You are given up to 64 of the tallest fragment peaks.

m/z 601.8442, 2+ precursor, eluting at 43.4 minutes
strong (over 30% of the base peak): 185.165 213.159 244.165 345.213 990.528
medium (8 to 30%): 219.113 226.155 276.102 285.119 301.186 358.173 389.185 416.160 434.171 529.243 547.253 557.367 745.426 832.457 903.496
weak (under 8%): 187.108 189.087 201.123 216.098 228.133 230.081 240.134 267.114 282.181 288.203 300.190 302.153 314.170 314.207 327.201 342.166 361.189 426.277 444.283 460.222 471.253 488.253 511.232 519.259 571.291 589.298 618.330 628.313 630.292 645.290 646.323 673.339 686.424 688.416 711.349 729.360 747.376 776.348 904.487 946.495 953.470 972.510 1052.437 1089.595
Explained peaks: 244.165: y(2) +PK, 345.213: y(3) +T, 444.283: y(4) +V, 557.367: y(5) +L, 745.426: y(7) +GM, 832.457: y(8) +S, 903.496: y(9) +A, 990.528: y(10) +S, 1089.595: y(11) +V, 213.159: b(2) +IV, 300.190: b(3) +S, 646.323: b(7), 226.155: y(2)-18, 327.201: y(3)-18, 426.277: y(4)-18, 972.510: y(10)-18, 282.181: b(3)-18, 628.313: b(7)-18, 185.165: a(2), 618.330: a(7), 187.108: internal VS, 201.123: internal VT, 216.098: internal ASG, 276.102: internal SGM, 302.153: internal GML, 314.207: internal LVT, 389.185: internal SGML
Candidate: IVSASGMLVTPK
Confidence: 99%
Runners-up: none close
Molecular formula: C53H95N13O16S; Theoretical neutral mass: 1201.6740 Da; Precursor mass error: -0.2 ppm; Explained intensity: 66%; Bond coverage: 9 of 11; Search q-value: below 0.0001; Taxon: Leishmania mexicana; Order not shown by the fragments: G6-M7, P11-K12

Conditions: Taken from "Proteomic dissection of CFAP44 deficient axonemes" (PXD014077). The sample was sourced from Leishmania mexicana MHOM/GT/2001/U1103. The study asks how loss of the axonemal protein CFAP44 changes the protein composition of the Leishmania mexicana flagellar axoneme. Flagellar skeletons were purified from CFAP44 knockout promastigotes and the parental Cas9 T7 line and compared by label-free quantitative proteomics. The sample: strain: MHOM/GT/2001/U1103 Cas9 T7; material: flagellar skeletons (axonemes) of promastigotes; genotype: parental (Cas9 T7); extract: detergent- and salt-insoluble flagellar skeleton fraction. Protein cleavage by trypsin. Instrument used: Q Exactive. Fragmentation used: HCD.